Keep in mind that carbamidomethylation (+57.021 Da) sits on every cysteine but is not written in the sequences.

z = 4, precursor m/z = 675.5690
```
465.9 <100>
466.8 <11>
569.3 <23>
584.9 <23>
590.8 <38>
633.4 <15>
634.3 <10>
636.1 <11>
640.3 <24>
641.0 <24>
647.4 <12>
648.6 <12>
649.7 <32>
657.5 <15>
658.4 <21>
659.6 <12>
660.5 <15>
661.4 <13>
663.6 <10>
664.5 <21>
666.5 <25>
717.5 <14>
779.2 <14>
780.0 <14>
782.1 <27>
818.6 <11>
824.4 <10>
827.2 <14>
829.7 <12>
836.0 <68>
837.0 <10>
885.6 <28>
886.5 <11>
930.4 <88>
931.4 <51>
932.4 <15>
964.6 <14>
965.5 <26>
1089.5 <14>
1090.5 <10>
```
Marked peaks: y8 = 930.4; y8 2+ = 465.9; y11 2+ +QIV = 636.1; y12 2+ +Y = 717.5; y13 2+ +E = 782.1; b13 2+ = 779.2; b14 2+ +I = 836.0; b15 2+ +V = 885.6; y8 M+1 = 931.4
Call: ENTEGEYSNLEYQIVPGCIENLK (toss-up, 60%) / another sequence or form (toss-up, 40%)

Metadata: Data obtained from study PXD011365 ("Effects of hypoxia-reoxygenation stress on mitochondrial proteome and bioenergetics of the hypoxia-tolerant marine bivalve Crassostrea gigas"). The sample material stems from Magallana gigas. Experimental condition: material: gill mitochondria; extract: phosphoprotein-enriched mitochondrial proteins. Peptides were generated by digestion with trypsin. Fragments were measured at unit resolution, so match them within 0.5 m/z.